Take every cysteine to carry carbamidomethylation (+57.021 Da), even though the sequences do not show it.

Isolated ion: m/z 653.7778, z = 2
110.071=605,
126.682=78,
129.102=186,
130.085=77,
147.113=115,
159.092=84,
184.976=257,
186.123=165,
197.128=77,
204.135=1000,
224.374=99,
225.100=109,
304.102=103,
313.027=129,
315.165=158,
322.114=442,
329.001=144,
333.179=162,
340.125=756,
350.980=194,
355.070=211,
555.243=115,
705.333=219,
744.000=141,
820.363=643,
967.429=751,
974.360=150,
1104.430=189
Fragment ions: 147.113 y1, 204.135 y2, 333.179 y3, 705.333 y5, 820.363 y6, 967.429 y7, 340.125 b3, 129.102 y1-H2O, 130.085 y1-NH3, 186.123 y2-H2O, 315.165 y3-H2O, 322.114 b3-H2O, 225.100 internal SH, 110.071 immonium H, 159.092 immonium W
Likeliest peptide: DSHFDWWEGK (99%)
Modifications: none; Molecular formula: C61H75N15O18; Theoretical neutral mass: 1305.5415 Da; Matched intensity: 74%; Bonds covered: 6 of 9; Protein match: SH3 domain-containing YSC84-like protein 1 (SH3YL1, Q96HL8); Protein's organism: Homo sapiens; Measured neutral mass: 1305.541 Da; Stretches of unproven order: D1-H3

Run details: Species of origin: Homo sapiens. Fragmentation: HCD.